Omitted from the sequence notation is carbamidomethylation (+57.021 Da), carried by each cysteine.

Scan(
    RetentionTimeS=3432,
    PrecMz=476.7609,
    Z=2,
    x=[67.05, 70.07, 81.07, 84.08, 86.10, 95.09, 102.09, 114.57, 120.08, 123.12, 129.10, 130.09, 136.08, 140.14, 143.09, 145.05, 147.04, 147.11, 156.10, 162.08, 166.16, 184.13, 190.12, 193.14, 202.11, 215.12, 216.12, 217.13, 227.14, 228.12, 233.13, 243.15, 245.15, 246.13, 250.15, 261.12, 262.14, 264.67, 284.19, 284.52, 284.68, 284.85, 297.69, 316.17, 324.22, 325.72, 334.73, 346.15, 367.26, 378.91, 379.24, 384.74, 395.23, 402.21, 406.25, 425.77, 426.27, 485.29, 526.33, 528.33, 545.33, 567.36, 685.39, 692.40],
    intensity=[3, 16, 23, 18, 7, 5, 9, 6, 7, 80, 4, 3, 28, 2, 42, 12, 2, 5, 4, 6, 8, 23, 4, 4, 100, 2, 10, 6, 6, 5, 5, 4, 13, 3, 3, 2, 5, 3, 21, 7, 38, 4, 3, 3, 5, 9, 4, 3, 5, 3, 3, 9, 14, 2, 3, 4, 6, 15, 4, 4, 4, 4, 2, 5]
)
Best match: YPFALVDK
Conf.: 99%
Runners-up: nothing close
Modified residues: none; Chemical formula: C47H69N9O12; Calculated mass: 951.5066 Da; Precursor error: +0.7 ppm; Matched intensity: 18%; Bonds covered: 5 of 7; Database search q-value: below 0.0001; Protein: Beta-hydroxyacyl-ACP dehydratase (Esi_0309_0028, D7FWP0); Taxon: Ectocarpus siliculosus; Precursor neutral mass: 951.507 Da; Order not shown by the fragments: A4-V6
Fragment annotation:
136.08 Imm-Y
84.08 Imm-K-NH3
70.07 Imm-P
395.23 y7++
120.08 Imm-F
86.10 Imm-L/I
147.11 y1+
692.40 y6+
233.13 a2+
262.14 y2+
129.10 y1-H2O+
545.33 y5+
130.09 y1-NH3+
261.12 b2+

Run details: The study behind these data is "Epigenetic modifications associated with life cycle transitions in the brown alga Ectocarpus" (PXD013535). Species of origin: Ectocarpus siliculosus. Conditions of this sample: strain: Ec32; material: histones from isolated nuclei; extract: acid-extracted histones, SDS-PAGE gel band, protease digest. The peptides result from digestion with trypsin. Acquisition details: instrument Q Exactive HF-X, fragmentation HCD.